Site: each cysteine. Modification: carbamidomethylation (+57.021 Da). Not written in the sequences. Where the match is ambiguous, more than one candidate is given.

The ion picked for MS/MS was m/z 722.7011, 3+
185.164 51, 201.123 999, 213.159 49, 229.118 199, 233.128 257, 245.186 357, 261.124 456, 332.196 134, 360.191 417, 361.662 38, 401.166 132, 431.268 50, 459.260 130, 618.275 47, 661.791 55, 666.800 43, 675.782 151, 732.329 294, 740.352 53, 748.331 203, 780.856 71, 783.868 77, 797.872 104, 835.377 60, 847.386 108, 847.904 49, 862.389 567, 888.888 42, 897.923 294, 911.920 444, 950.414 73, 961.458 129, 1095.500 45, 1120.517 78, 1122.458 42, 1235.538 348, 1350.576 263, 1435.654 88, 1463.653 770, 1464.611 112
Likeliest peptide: DIDGLDNFEHGHLPYVVIL
How sure: probable, 90%
Not ruled out: nothing close
Modified residues: none
Theoretical neutral mass: 2165.0793 Da
Bond coverage: 8 of 18
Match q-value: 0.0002
Protein's organism: Sordaria macrospora
Observed mass: 2165.081 Da
Residues whose order the peaks leave open: D1-I2, D3-G4, L5-H12
Fragment annotation:
- 201.12: a2+
- 1463.65: b13+
- 862.39: b15++
- 261.12: int. PY
- 911.92: b16++
- 360.19: int. PYV
- 245.19: y2+
- 732.33: b13++
- 1350.58: b12+
- 233.13: int. PY-CO
- 229.12: b2+
- 675.78: b12++
- 401.17: b4+
- 459.26: int. PYVV
- 961.46: b17++
- 1435.65: a13+
- 780.86: b14++
- 185.16: int. VI-CO
- 213.16: int. VI

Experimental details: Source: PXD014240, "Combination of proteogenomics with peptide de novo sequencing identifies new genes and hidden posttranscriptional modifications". Source organism: Sordaria macrospora. Conditions of this sample: strain: R19027 (wild type); genotype: wild type; genome: PRJNA391581; material: mycelium; time: 7 days; medium: BMM liquid medium; method: trypsin digestion, pH 8. The digestion used trypsin.